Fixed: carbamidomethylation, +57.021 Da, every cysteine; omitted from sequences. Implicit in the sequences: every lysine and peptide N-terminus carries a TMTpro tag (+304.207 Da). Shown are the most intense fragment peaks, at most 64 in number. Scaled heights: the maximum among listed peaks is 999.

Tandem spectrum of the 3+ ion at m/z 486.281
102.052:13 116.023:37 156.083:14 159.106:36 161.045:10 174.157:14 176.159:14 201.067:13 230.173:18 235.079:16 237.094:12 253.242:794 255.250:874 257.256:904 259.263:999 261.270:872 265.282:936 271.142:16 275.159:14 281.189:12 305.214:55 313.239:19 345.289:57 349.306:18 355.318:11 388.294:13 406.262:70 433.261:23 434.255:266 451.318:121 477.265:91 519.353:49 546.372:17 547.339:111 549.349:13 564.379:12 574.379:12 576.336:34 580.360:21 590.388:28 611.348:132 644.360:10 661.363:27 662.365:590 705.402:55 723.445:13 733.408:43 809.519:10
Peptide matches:
1. EIDAICK | 0.95
Modified residues: only the fixed ones
Matched intensity: 19%
Bond coverage: 6 of 6
Neutral mass: 1455.821 Da
Order not shown by the fragments: none
Fragment matches: 662.365 -> b3; 434.255 -> b1; 611.348 -> y2; 451.318 -> y1; 547.339 -> b2; 406.262 -> a1; 305.214 -> intact tag; 705.402 -> a4; 733.408 -> b4; 644.360 -> b3-H2O

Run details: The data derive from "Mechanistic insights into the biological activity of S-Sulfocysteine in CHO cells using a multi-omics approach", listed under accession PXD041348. Taxonomy: Cricetulus griseus. Experimental condition: run type: fraction series; strain: CHO-K1 GS; material: cells; extract: tryptic peptides, high pH reversed-phase fraction; fraction: fraction 2. The peptides come from proteins digested with trypsin. For these measurements the instrument was timsTOF Pro.